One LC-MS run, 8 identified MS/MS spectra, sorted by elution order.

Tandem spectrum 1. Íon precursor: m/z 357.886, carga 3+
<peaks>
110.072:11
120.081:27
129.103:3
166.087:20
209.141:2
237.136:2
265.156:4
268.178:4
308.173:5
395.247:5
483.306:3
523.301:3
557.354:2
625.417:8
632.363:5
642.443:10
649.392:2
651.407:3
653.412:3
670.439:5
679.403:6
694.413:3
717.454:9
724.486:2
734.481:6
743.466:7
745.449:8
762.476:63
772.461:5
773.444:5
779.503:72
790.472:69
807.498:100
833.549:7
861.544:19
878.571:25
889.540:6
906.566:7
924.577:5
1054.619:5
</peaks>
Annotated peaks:
mz,ion
166.087,y(1) +F
265.156,y(2) +V
557.354,b(5)
670.439,b(6) +I
807.498,b(7) +H
906.566,b(8) +V
268.178,b(2)-NH3
483.306,b(4)-NH3
653.412,b(6)-NH3
790.472,b(7)-NH3
395.247,b(7)-H2O++
889.540,b(8)-NH3
642.443,a(6)
779.503,a(7)
878.571,a(8)
209.141,int HV-CO
237.136,int HV
308.173,int GIH
110.072,imm(H)
120.081,imm(F)
Ranking:
1) KRSKGIHVF | 0.99

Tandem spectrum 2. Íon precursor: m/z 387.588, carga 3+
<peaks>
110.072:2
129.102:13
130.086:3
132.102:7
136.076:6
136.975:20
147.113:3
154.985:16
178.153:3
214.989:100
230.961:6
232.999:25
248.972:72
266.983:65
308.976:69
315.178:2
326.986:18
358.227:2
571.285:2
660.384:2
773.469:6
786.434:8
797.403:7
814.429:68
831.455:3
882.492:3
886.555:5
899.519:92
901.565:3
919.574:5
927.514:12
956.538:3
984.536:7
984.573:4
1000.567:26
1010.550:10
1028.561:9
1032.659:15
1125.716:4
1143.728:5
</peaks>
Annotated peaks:
mz,ion
147.113,y(1) +K
919.574,y(7)
1032.659,y(8) +L
660.384,b(5)
901.565,b(7) +KI
129.102,y(1)-H2O
130.086,y(1)-NH3
Ranking:
1) KLFDRKILK | 0.90

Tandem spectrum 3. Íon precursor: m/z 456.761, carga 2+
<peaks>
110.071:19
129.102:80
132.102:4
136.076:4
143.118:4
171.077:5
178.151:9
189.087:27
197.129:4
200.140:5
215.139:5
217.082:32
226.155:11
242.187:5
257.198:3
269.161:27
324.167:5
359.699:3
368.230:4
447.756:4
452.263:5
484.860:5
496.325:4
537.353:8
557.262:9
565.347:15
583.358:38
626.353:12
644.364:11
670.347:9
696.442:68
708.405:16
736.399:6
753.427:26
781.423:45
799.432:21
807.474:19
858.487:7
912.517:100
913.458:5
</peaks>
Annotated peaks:
mz,ion
132.102,y(1) +I
269.161,y(2) +H
368.230,y(3) +V
583.358,y(5) +KS
696.442,y(6) +L
217.082,b(2) +SE
644.364,b(6)
781.423,b(7) +H
565.347,y(5)-H2O
807.474,y(7)-H2O
626.353,b(6)-H2O
189.087,a(2)
753.427,a(7)
447.756,prec-H2O++
912.517,prec
242.187,int LK
324.167,int SVH
452.263,int KSVH
110.071,imm(H)
Ranking:
1) SELKSVHI | 0.95

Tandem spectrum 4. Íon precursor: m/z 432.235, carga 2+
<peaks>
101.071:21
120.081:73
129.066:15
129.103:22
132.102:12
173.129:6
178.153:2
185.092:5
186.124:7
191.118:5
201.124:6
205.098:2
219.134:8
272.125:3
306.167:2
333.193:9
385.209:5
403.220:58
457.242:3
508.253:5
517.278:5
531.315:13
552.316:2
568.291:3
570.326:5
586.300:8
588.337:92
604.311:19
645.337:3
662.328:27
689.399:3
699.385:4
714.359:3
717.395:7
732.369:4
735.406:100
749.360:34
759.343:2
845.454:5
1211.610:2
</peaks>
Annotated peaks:
mz,ion
132.102,y(1) +L
219.134,y(2) +S
306.167,y(3) +S
403.220,y(4) +P
531.315,y(5) +K
588.337,y(6) +G
735.406,y(7) +F
129.066,b(2) +GA
645.337,b(7)
732.369,b(8) +S
201.124,y(2)-H2O
385.209,y(4)-H2O
570.326,y(6)-H2O
717.395,y(7)-H2O
714.359,b(8)-H2O
101.071,a(2)
185.092,int PS
186.124,int GK
205.098,int FG
272.125,int PSS
333.193,int FGK
120.081,imm(F)
Ranking:
1) GAFGKPSSL | 0.99

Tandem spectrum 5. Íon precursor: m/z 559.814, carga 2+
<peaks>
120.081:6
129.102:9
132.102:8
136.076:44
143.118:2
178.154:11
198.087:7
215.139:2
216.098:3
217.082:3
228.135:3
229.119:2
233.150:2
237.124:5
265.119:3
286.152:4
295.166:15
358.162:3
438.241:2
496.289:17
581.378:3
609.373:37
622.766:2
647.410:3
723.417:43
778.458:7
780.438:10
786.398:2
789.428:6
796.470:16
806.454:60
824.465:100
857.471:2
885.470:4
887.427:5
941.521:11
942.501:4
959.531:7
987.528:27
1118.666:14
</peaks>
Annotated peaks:
mz,ion
132.102,y(1) +I
295.166,y(2) +Y
286.152,b(2) +RE
496.289,b(4) +PL
609.373,b(5) +I
723.417,b(6) +N
824.465,b(7) +T
987.528,b(8) +Y
806.454,b(7)-H2O
581.378,a(5)
796.470,a(7)
959.531,a(8)
198.087,int NT-H2O
216.098,int NT
228.135,int IN
237.124,int TY-CO
265.119,int TY
136.076,imm(Y)
Ranking:
1) REPLINTYI | 0.99

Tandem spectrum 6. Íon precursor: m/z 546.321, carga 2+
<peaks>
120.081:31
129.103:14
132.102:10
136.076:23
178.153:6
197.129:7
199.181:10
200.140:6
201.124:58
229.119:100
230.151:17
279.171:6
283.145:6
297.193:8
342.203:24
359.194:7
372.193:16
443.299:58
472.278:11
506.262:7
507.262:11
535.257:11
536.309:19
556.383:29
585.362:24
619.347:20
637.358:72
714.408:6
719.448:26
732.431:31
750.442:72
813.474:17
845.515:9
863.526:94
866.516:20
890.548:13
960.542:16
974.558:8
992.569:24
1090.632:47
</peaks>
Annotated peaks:
mz,ion
132.102,y(1) +I
279.171,y(2) +F
536.309,y(4) +KE
637.358,y(5) +T
750.442,y(6) +I
863.526,y(7) +I
992.569,y(8) +E
229.119,b(2) +VE
342.203,b(3) +I
813.474,b(7)
960.542,b(8) +F
619.347,y(5)-H2O
732.431,y(6)-H2O
845.515,y(7)-H2O
974.558,y(8)-H2O
201.124,a(2)
230.151,int TK
359.194,int TKE
472.278,int ITKE
506.262,int TKEF
120.081,imm(F)
Ranking:
1) VEIITKEFI | 0.99

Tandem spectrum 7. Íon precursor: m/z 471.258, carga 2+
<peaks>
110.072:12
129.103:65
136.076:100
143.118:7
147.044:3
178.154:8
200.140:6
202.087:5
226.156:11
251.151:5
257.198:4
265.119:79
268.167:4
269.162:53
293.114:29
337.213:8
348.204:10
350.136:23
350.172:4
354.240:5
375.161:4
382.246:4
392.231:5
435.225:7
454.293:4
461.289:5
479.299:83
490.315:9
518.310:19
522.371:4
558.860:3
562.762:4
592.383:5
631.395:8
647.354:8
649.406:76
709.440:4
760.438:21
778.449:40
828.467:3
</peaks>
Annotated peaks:
mz,ion
269.162,y(2) +HL
382.246,y(3) +L
479.299,y(4) +P
592.383,y(5) +L
649.406,y(6) +G
778.449,y(7) +E
293.114,b(2) +YE
350.136,b(3) +G
251.151,y(2)-H2O
461.289,y(4)-H2O
760.438,y(7)-H2O
265.119,a(2)
268.167,int GLP
348.204,int PLH
110.072,imm(H)
136.076,imm(Y)
Ranking:
1) YEGLPLHL | 0.99

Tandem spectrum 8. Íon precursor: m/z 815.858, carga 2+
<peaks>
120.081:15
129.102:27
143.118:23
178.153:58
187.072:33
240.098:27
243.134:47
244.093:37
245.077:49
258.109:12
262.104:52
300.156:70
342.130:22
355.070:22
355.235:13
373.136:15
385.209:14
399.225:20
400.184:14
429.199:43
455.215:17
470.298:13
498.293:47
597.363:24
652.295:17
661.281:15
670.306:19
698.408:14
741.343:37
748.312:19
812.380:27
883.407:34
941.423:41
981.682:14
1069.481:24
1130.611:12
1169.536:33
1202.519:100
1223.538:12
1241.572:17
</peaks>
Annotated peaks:
mz,ion
262.104,y(2) +QD
661.281,y(6)
748.312,y(7) +S
1202.519,y(11)
187.072,b(2) +DA
300.156,b(3) +L
429.199,b(4) +E
883.407,b(8)
1169.536,b(11) +SQA
244.093,y(2)-H2O
245.077,y(2)-NH3
373.136,y(3)-H2O
1223.538,b(12)-NH3
240.098,int EQ-H2O
243.134,int LE
258.109,int EQ
342.130,int PED
400.184,int QAAE
455.215,int PEDL
670.306,int PEDLSQ
Ranking:
1) DALEPEDLSQAAEQD | 0.99

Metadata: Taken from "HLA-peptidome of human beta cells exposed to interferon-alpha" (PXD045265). Sample species: Homo sapiens. Recorded for this sample: strain: ECN90 beta-cell line; material: pancreatic beta cells; treatment: interferon-alpha; fraction: odd HPLC fractions pool. The peptides were measured without protease digestion. Analysis was carried out on Q Exactive HF.